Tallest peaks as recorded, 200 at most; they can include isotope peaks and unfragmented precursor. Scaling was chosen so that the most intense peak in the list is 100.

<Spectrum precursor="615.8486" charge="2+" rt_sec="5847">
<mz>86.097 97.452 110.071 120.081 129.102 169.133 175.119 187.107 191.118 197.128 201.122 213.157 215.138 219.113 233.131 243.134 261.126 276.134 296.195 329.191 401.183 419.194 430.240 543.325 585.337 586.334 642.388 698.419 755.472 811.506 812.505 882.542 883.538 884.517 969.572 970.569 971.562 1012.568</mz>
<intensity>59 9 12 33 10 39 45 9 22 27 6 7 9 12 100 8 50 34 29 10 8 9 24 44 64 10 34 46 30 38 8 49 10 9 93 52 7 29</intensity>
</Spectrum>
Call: AFGAELVLTPGR
ID confidence: 0.98
Elemental formula: C56H91N15O16
Precursor error: +4.7 ppm
Intensity explained: 35%
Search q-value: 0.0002
From protein: Cysteine synthase (CHLRE_08g367600v5, A0A2K3DH20)
Precursor neutral mass: 1229.683 Da
Order not fixed by the main ion series: A1-F2, P10-G11
Peak annotations: 175.119 y1, 329.191 y3, 430.240 y4, 543.325 y5, 642.388 y6, 755.472 y7, 884.517 y8, 1012.568 y10, 219.113 b2, 276.134 b3, 191.118 a2, 86.097 imm. L/I, 120.081 imm. F
Probable co-eluting peptide: M[Oxidation]LSAILPVVDR [z=2] - 261.126 b2, 419.194 b4, 585.337 y5, 698.419 y6, 811.506 y7, 882.542 y8, 969.572 y9

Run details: The sample originates from Chlamydomonas reinhardtii. The sample: material: soluble secretome of mating gametes; extract: SDS-PAGE gel slice, tryptic digest. Digestion of the proteins employed trypsin. Source instrument: Orbitrap Fusion.